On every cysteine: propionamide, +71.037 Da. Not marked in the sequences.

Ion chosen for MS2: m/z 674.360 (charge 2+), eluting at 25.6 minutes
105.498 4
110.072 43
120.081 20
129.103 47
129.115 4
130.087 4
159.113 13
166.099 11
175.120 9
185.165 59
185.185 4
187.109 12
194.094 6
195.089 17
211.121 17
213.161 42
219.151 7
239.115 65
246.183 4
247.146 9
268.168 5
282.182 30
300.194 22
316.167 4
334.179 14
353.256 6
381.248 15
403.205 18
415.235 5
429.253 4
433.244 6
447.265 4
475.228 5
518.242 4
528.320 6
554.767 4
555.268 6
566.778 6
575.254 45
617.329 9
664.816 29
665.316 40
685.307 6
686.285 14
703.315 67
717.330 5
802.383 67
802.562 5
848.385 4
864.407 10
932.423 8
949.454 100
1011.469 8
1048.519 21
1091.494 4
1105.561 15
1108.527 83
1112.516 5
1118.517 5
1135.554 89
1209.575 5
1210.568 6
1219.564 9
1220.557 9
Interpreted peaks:
175.120,y1 +R
403.205,y3 +NN
518.242,y4 +D
575.254,y5 +G
703.315,y6 +Q
802.383,y7 +V
949.454,y8 +F
475.228,y8^2
1048.519,y9 +V
1135.554,y10 +S
213.161,b2 +LV
300.194,b3 +S
685.307,y6-H2O
686.285,y6-NH3
932.423,y8-NH3
1118.517,y10-NH3
282.182,b3-H2O
381.248,b4-H2O
528.320,b5-H2O
185.165,a2
159.113,int. VS-CO
187.109,int. VS
219.151,int. VF-CO
247.146,int. VF
316.167,int. SVF-H2O
334.179,int. SVF
433.244,int. VSVF
120.081,immonium F
129.115,immonium R
Best hit: LVSVFVQGDNNR
Probability: 99%
Theoretical neutral mass: 1346.6943 Da
Share of listed intensity explained: 59%
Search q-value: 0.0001
Measured neutral mass: 1346.705 Da
Residues the ladder does not order: L1-V2

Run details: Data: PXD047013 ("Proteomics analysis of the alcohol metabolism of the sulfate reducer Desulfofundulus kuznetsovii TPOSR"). Organism: Desulfofundulus sp. TPOSR. Enzyme: trypsin. Spectra were acquired by HCD fragmentation; the instrument was Orbitrap Exploris 480.